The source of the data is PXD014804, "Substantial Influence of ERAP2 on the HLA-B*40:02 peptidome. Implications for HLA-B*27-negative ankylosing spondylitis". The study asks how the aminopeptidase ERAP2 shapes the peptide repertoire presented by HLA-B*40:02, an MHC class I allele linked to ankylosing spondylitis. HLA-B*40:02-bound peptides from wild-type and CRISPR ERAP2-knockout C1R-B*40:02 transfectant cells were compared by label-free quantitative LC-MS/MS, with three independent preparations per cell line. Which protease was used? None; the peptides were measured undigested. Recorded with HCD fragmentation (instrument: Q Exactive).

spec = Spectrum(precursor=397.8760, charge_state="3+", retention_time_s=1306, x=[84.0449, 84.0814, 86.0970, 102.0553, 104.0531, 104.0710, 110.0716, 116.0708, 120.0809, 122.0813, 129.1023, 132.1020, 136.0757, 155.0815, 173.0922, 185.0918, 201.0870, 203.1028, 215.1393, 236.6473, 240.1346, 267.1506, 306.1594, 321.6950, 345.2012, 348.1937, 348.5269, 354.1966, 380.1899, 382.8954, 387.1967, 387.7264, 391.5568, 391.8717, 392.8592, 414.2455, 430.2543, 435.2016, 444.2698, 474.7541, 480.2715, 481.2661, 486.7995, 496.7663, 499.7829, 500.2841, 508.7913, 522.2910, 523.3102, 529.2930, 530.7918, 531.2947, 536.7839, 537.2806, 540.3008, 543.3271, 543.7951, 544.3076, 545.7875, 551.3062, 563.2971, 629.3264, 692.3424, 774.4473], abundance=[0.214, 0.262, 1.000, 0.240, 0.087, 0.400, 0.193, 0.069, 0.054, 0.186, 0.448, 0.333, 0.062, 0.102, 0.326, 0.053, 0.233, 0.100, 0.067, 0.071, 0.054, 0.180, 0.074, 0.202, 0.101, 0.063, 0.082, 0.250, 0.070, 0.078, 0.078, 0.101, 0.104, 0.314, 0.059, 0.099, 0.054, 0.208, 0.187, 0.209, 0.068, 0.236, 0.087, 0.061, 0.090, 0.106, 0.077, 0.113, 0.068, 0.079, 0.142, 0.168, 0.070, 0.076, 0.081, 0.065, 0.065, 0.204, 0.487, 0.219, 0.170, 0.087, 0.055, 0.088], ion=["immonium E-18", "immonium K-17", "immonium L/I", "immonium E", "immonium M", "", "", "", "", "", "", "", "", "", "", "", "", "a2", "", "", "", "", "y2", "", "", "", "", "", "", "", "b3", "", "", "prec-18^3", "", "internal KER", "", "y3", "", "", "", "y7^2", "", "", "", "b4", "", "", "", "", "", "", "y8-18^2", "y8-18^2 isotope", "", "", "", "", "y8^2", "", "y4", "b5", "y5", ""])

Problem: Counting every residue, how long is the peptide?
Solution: Length: 9 residues.

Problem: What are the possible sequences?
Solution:
1) TERIEKERM, probability 0.99

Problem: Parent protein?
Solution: SWI/SNF-related matrix-associated actin-dependent regulator of chromatin subfamily A member 2 (SMARCA2, P51531), residues 495 to 503.

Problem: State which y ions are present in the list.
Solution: y2, y3, y4, y5, y7 and y8.

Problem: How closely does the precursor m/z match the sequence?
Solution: Theory gives m/z 397.8765; the error is then -1.3 ppm.

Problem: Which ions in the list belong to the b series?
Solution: b3, b4 and b5.